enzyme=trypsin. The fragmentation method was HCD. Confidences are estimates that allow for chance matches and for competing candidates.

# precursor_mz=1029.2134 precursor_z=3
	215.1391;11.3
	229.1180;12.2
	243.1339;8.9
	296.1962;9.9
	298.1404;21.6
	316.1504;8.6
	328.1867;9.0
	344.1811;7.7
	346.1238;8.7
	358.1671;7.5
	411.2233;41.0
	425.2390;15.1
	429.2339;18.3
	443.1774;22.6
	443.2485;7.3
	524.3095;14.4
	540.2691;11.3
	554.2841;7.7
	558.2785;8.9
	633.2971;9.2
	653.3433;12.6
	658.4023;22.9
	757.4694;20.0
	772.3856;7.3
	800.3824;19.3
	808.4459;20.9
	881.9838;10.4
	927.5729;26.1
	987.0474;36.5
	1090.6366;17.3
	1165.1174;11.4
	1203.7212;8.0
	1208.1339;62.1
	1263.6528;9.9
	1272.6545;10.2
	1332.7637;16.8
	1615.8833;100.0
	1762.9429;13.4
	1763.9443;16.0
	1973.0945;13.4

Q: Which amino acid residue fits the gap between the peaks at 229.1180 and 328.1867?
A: Measured gap 99.0687 versus residue mass 99.0684: a match to valine (V).

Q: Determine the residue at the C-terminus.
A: Arginine (R)

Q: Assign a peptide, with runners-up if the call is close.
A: {"LDVTIEPSEEPLFPADELYGIVGANLKR": "very high, 99%"}

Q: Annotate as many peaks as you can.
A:
y6 658.4023
y7 757.4694
y9 927.5729
y10 1090.6366
y11 1203.7212
y12 1332.7637
y15 1615.8833
y15++ 808.4459
y16 1762.9429
y16++ 881.9838
y18 1973.0945
y18++ 987.0474
y22++ 1208.1339
y23++ 1272.6545
b2 229.1180
b3 328.1867
b4 429.2339
y23-H2O++ 1263.6528
b4-H2O 411.2233
b5-H2O 524.3095
internal TI 215.1391
internal IE 243.1339
internal DVT-H2O 298.1404
internal DVT 316.1504
internal TIE 344.1811
internal SEE 346.1238
internal EPSE 443.1774
internal VTIE 443.2485
y16 M+1 1763.9443

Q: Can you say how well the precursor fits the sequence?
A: Since the calculated m/z is 1029.2079, the error works out to +5.3 ppm.

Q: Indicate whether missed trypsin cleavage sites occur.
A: 1, C-terminal to K27.